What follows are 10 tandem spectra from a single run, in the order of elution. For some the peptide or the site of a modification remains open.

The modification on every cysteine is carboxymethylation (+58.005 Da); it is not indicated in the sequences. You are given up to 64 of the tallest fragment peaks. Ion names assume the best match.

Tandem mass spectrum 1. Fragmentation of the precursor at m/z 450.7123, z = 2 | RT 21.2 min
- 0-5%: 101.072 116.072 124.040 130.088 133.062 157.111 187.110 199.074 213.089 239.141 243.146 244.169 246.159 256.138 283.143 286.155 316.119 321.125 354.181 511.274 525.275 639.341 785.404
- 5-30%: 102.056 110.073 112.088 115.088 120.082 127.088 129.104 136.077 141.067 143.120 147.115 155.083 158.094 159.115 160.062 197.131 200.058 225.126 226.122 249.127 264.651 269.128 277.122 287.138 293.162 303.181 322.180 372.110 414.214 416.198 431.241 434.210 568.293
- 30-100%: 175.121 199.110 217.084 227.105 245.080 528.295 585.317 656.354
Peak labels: nothing assigned
Suggested sequence: unidentified

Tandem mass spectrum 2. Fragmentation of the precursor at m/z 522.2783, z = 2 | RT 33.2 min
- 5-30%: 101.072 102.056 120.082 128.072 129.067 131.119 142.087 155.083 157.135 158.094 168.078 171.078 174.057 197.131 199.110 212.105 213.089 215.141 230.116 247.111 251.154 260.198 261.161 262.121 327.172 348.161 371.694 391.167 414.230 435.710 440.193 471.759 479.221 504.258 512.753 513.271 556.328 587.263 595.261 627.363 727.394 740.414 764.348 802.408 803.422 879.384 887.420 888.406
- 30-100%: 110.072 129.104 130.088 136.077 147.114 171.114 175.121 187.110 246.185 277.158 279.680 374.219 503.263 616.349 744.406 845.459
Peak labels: 175.121 [y1]; 845.459 [y8]; 616.349 [y6]; 503.263 [y5]; 374.219 [y4]; 744.406 [y7]; 171.114 [a2]; 199.110 [b2]; 101.072 [imm. Q]; 102.056 [imm. E]; 471.759 [y9++]; 158.094 [y1-NH3]; 414.230 [y8-H2O++]; 327.172 [int PTQ]
Suggested sequence: TPTQLEGAAR
Confidence in the match: almost certain
Alternatives: none in contention

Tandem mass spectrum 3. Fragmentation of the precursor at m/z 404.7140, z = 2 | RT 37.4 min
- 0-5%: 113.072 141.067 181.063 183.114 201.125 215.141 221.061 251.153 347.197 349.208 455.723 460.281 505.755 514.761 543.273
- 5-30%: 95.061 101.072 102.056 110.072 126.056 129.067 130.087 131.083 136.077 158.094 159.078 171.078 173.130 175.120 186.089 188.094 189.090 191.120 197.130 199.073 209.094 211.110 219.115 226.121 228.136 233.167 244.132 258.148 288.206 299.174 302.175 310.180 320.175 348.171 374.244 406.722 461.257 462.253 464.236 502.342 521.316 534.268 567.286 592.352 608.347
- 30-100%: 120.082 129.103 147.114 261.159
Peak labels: 120.082 [imm. F]; 129.103 [y1-H2O]; 261.159 [y2]; 147.114 [y1]; 130.087 [y1-NH3]; 374.244 [y3]; 521.316 [y4]; 244.132 [y2-NH3]; 102.056 [a1]; 199.073 [b2-H2O]; 592.352 [y5]; 189.090 [a2]
Suggested sequence: ESAFLNK
Confidence in the match: highly likely
Alternatives: none in contention

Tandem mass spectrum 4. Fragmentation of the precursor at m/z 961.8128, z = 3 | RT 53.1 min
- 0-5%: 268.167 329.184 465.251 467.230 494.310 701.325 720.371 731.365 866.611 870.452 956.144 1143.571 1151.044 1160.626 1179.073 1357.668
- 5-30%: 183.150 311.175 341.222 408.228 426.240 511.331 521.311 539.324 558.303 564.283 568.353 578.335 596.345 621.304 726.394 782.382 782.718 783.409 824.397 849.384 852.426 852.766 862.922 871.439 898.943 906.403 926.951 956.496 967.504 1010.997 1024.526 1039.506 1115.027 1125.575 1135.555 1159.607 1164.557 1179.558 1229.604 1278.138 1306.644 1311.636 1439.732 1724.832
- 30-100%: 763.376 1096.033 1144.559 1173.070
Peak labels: nothing assigned
Suggested sequence: unidentified

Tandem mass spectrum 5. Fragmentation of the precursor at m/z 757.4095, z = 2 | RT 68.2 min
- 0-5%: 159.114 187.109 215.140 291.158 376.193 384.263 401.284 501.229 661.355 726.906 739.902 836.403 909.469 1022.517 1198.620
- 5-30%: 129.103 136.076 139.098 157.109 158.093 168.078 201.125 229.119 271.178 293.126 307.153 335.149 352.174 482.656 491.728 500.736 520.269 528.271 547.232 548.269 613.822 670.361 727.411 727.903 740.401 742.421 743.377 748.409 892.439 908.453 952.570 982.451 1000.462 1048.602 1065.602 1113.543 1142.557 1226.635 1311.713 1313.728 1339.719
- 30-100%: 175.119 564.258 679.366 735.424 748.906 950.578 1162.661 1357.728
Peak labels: nothing assigned
Suggested sequence: no peptide assigned

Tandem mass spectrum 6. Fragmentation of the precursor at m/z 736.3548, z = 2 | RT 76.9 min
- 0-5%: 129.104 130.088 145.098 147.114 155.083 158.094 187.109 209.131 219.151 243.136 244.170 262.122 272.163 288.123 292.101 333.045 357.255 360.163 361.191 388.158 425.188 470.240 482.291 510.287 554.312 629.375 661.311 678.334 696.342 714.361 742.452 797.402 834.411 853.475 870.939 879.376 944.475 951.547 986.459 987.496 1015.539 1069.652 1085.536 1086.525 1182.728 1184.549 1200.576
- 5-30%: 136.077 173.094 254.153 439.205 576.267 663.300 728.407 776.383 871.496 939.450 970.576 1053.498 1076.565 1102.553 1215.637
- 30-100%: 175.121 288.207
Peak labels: nothing assigned
Suggested sequence: no peptide assigned

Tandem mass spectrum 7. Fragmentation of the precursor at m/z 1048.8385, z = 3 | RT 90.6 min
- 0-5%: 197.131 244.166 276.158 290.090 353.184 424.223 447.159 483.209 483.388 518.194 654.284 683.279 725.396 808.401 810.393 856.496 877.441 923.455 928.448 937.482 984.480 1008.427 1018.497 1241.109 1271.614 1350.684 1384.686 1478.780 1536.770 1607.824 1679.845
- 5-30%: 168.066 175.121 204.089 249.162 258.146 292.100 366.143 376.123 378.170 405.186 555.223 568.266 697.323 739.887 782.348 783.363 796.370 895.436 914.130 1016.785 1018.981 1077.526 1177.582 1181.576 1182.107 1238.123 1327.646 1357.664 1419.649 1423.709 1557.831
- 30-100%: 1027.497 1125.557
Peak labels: nothing assigned
Suggested sequence: unidentified

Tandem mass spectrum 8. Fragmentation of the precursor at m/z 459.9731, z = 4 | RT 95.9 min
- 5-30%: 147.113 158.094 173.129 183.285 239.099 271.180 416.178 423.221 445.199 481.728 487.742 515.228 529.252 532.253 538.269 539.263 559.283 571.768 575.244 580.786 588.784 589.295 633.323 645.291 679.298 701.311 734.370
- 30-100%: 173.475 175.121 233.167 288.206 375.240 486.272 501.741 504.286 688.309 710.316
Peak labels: nothing assigned
Suggested sequence: no confident match

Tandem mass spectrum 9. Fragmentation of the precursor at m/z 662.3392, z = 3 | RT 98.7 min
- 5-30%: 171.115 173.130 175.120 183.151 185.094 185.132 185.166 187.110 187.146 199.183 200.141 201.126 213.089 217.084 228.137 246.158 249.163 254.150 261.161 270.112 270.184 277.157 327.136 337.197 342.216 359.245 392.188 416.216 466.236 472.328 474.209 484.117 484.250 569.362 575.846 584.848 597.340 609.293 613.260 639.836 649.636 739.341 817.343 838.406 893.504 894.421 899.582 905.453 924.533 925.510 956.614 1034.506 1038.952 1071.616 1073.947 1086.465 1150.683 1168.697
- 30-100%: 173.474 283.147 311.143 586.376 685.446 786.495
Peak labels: nothing assigned
Suggested sequence: no reliable match

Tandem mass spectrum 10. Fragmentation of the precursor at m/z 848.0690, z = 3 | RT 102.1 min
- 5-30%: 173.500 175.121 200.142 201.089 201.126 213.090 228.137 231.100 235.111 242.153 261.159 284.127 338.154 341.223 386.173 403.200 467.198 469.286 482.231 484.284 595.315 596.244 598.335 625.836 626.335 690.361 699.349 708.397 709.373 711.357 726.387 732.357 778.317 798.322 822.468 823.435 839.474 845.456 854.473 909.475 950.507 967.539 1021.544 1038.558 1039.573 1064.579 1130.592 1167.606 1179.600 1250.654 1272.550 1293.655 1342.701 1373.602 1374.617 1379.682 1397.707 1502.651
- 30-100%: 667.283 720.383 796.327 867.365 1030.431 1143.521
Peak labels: nothing assigned
Suggested sequence: unidentified

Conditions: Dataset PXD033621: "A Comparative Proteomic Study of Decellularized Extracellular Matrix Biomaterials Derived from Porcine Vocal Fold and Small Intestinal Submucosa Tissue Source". Material from Sus scrofa was analysed. The digest was prepared with trypsin. The instrument used was Orbitrap Fusion.